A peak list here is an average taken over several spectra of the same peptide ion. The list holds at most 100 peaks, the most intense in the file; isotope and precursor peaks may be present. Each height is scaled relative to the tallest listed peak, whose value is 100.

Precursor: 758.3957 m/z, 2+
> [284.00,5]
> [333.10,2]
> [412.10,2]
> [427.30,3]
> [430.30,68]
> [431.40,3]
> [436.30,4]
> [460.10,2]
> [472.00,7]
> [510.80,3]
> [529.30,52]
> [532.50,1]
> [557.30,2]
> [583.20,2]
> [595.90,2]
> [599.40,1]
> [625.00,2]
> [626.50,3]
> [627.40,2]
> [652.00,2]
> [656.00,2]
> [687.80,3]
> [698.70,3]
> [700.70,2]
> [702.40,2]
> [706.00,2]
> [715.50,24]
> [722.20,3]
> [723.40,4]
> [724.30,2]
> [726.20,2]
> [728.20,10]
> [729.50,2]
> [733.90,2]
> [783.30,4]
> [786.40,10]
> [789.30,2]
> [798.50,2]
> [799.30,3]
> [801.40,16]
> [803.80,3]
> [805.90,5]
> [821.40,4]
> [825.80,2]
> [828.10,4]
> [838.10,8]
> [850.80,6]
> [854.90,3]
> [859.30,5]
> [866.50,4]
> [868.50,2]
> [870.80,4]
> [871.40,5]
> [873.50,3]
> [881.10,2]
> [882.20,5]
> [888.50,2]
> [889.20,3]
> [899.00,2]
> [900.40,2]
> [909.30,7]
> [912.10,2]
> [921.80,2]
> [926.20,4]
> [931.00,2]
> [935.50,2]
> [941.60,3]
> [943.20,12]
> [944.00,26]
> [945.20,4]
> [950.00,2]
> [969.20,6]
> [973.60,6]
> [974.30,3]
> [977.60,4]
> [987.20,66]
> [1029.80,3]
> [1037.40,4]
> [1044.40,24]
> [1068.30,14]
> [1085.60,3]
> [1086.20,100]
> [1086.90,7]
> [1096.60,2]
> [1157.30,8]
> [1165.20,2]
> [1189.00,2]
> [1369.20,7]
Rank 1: GSDVITDIWVPWK, probability 0.99
PTMs: none
Monoisotopic mass: 1514.7769 Da
Explained intensity: 59%
Cleavages seen: 6 of 12
Organism: Schizosaccharomyces pombe
Order not shown by the fragments: G1-I5, D7-I8, W12-K13
Peak identities: 333.10 (y_2) | 430.30 (y_3) | 529.30 (y_4) | 715.50 (y_5) | 943.20 (y_7) | 1044.40 (y_8) | 472.00 (b_5) | 801.40 (b_8) | 987.20 (b_9) | 1086.20 (b_10) | 412.10 (y_3-18) | 783.30 (b_8-18) | 1068.30 (b_10-18) | 431.40 (y_3 M+1)

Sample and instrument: Species: Schizosaccharomyces pombe. Precursors were fragmented using CID. Fragment m/z values are accurate only to about 0.5.